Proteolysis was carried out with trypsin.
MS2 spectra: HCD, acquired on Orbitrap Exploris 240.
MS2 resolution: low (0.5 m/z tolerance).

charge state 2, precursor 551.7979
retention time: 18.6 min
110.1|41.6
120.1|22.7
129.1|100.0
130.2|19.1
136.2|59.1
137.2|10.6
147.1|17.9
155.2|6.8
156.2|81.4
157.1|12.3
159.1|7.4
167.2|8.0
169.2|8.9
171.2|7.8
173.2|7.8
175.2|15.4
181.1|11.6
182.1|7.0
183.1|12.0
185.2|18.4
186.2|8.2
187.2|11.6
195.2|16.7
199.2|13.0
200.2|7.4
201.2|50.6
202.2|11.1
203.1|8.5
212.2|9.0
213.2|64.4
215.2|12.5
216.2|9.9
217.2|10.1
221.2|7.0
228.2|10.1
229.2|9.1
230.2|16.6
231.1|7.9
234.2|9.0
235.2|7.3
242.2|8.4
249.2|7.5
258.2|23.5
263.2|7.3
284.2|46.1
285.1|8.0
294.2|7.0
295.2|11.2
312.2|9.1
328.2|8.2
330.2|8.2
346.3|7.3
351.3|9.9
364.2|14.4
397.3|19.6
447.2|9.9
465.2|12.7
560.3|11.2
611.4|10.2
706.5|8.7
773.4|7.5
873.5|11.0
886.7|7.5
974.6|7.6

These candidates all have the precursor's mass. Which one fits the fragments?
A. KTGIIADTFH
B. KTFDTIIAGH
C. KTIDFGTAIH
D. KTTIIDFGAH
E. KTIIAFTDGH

Option B.

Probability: 0.99
Annotated peaks: 156.2 [y1] | 213.2 [y2] | 284.2 [y3] | 110.1 [imm(H)] | 120.1 [imm(F)] | 397.3 [y4] | 195.2 [y2-H2O] | 230.2 [b2] | 873.5 [y8] | 611.4 [y6] | 212.2 [b2-H2O] | 706.5 [b6] | 974.6 [y9]